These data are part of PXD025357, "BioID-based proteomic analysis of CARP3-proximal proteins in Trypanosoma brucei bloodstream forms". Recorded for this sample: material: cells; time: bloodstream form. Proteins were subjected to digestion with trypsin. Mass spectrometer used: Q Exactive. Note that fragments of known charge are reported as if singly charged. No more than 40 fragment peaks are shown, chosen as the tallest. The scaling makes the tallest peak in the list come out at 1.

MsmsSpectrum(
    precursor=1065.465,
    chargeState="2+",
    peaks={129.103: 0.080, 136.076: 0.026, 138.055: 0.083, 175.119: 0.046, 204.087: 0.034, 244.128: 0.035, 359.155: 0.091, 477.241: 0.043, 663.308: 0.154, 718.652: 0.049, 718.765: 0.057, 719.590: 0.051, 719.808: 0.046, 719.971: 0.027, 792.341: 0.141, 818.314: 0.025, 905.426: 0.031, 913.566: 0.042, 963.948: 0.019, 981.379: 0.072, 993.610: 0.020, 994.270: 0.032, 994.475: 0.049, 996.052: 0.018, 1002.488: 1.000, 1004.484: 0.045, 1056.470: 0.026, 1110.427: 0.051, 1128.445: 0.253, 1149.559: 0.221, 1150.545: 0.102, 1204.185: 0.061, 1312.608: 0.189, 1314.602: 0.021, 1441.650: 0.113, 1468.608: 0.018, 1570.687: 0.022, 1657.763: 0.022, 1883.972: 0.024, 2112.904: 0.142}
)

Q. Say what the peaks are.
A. 175.12 -> y1, 477.24 -> y4, 663.31 -> y6, 792.34 -> y7, 905.43 -> y8, 1002.49 -> y9, 1149.56 -> y10, 1312.61 -> y11, 1441.65 -> y12, 1570.69 -> y13, 1657.76 -> y14, 244.13 -> b2, 359.16 -> b3, 818.31 -> b7, 981.38 -> b8, 1128.45 -> b9, 1110.43 -> b9-H2O, 1056.47 -> precursor-H2O(2+), 136.08 -> imm. Y

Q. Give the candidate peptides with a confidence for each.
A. KDDNSEEYFPIEGENSTR (almost certain, 99%)

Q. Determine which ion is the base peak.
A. m/z 1002.488 is y9: the last 9 residues (PIEGENSTR), charge 1+.